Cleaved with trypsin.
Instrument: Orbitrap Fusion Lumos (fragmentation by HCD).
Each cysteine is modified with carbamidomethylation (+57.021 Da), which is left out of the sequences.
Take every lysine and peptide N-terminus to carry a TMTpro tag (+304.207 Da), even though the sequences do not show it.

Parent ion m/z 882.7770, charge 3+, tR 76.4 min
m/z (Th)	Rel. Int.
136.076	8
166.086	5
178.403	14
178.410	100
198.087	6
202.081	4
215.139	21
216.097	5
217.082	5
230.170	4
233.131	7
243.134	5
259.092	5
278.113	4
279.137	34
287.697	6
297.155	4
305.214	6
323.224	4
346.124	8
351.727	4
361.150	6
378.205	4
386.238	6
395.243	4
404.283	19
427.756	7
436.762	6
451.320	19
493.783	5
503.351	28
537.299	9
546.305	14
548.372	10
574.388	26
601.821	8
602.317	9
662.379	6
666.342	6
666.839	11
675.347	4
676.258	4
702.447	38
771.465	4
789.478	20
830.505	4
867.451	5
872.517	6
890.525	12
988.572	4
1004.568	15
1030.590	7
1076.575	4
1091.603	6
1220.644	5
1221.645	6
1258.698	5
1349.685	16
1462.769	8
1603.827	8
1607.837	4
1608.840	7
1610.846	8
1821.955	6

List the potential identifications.
VVAQSTNSEEIIEGEYNTVM[+15.9949]L
Confidence in the match: firm, 99%

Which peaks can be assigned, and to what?
b4 = 702.447, y2 = 279.137, b2 = 503.351, b3 = 574.388, y2-64 = 215.139, b5 = 789.478, b1 = 404.283, b10 = 1349.685, b7 = 1004.568, b6 = 890.525, Imm-Y = 136.076, int(SEE) = 346.124, b11 = 1462.769, tag ion = 305.214, b8 = 1091.603, b9 13C = 1221.645, b6-18 = 872.517, b9 = 1220.644, y3 = 378.205, b5-18 = 771.465

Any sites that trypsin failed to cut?
Zero missed sites.